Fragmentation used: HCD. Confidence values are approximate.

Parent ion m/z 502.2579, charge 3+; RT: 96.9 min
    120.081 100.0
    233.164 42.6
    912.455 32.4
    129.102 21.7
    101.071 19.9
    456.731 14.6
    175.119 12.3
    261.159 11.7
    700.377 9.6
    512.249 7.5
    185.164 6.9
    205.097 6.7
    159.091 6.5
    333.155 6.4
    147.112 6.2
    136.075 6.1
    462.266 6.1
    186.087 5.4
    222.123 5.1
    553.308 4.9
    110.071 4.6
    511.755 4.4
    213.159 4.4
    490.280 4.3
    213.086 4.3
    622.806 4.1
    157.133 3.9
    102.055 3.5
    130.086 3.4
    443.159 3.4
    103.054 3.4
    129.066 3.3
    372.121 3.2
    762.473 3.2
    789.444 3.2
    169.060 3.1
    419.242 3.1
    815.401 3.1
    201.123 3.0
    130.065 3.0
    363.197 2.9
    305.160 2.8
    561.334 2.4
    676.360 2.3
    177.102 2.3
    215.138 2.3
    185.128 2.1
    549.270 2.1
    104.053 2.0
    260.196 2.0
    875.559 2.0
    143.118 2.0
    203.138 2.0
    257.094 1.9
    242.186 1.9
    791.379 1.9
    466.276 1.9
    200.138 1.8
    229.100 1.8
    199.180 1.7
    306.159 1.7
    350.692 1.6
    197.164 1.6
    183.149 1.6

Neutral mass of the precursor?
1503.752 Da, where the mass equals 3 times (m/z − 1.00728).

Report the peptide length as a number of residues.
Number of residues: 12.

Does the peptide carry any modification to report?
Modifications to report: none.

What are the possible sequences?
FLFGQPDFSYKR - near certain

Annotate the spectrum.
Q immonium 101.07
F immonium 120.08
Y immonium 136.08
y1 175.12
int FG-CO 177.10
int GQ 186.09
int FG 205.10
int PD 213.09
a2 233.16
b2 261.16
int FGQ 333.16
y5++ 350.69
y7++ 456.73
y3 466.28
y8-H2O++ 511.76
y8-NH3++ 512.25
y9++ 549.27
y4 553.31
y10++ 622.81
y5 700.38
y6 815.40
y7 912.46

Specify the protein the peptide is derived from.
Secreted frizzled-related protein 2 (SFRP2, Q96HF1), residues 26 to 37.